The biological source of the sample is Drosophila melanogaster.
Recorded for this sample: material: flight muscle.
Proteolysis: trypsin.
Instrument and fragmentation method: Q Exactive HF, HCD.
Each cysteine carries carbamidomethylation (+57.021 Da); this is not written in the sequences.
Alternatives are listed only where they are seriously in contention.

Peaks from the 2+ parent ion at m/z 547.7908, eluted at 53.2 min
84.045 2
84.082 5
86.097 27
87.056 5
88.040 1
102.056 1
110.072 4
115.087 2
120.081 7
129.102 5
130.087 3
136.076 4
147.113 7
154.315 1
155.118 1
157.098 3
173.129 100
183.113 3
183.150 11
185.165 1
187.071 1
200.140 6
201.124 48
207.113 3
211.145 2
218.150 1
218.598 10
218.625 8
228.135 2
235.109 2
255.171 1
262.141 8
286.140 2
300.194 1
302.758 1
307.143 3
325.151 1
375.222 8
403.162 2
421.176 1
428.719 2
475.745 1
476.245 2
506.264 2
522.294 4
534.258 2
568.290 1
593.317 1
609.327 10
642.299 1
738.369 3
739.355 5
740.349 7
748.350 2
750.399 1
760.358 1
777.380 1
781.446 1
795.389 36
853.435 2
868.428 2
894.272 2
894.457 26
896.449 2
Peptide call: SLVGESFLDK - almost certain, 99%
PTMs: none
Molecular formula: C49H79N11O17
Theoretical neutral mass: 1093.5655 Da
Precursor error: +1.4 ppm
Share of listed intensity explained: 76%
Cleavages seen: 8 of 9
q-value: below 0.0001
Protein match: Small ribosomal subunit protein mS39 (Ptcd3, A1Z9A8)
Location: 643-652
Species: Drosophila melanogaster
Labelled peaks: y1 (147.11), y2 (262.14), y3 (375.22), y4 (522.29), y5 (609.33), y6 (738.37), y7 (795.39), y8 (894.46), b2 (201.12), b3 (300.19), y1-H2O (129.10), y1-NH3 (130.09), y7-H2O (777.38), b2-H2O (183.11), a2 (173.13), internal-VG (157.10), internal-GE (187.07), internal-SF-CO (207.11), internal-SF (235.11), internal-VGE (286.14), internal-GESF (421.18), imm. E-H2O (84.05), imm. K-NH3 (84.08), imm. L/I (86.10), imm. D (88.04), imm. E (102.06), imm. F (120.08)